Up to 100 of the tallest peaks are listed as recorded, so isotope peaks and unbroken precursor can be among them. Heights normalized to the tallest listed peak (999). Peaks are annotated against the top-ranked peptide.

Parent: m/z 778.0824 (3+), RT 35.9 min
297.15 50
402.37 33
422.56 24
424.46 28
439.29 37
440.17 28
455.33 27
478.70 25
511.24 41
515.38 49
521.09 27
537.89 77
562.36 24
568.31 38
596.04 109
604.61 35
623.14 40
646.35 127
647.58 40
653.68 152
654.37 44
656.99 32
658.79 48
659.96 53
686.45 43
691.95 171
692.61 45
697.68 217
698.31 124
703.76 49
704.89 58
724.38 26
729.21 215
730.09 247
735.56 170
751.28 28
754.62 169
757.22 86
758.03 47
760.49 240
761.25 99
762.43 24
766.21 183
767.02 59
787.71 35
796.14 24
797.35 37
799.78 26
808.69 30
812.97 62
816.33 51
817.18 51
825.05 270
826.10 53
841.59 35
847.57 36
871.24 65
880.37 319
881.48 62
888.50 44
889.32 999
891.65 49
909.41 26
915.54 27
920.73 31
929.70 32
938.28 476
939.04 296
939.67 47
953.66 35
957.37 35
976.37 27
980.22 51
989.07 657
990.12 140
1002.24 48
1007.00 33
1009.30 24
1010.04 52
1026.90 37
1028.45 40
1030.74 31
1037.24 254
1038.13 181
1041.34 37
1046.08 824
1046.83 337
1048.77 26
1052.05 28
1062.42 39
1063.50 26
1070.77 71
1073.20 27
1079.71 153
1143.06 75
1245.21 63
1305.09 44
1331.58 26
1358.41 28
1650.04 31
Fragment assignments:
402.37 → y(3)
439.29 → b(5)-H2O
515.38 → y(4)
596.04 → y(10) 2+
646.35 → y(5)
653.68 → y(11) 2+
691.95 → y(18)-H2O 3+
697.68 → y(18) 3+
735.56 → y(19) 3+ or b(14)-NH3 2+
754.62 → y(20) 3+
760.49 → y(13) 2+
825.05 → y(14) 2+
880.37 → y(15)-H2O 2+ or y(15)-NH3 2+
889.32 → y(15) 2+
938.28 → y(16) 2+
989.07 → y(17) 2+
1037.24 → y(18)-H2O 2+
1046.08 → y(18) 2+
1062.42 → y(9)
1063.50 → y(9) isotope
1079.71 → b(20) 2+
Interpretation: AGINTVQELTDKSEAEMIKVR, probability 99%
Formula: C98H170N28O35S
Explained intensity: 54%
Cleavages seen: 14 of 20
Protein's organism: Trichococcus patagoniensis
Neutral mass: 2331.225 Da
Stretches of unproven order: G2-I3, L9-T10, S13-E16, K19-V20

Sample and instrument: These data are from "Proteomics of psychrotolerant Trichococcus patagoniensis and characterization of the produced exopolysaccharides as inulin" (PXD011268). Species sampled: Trichococcus patagoniensis. The sample was digested using trypsin. How were the spectra acquired? On LTQ Orbitrap, using CID. The fragment scans are low resolution (about ±0.5 m/z).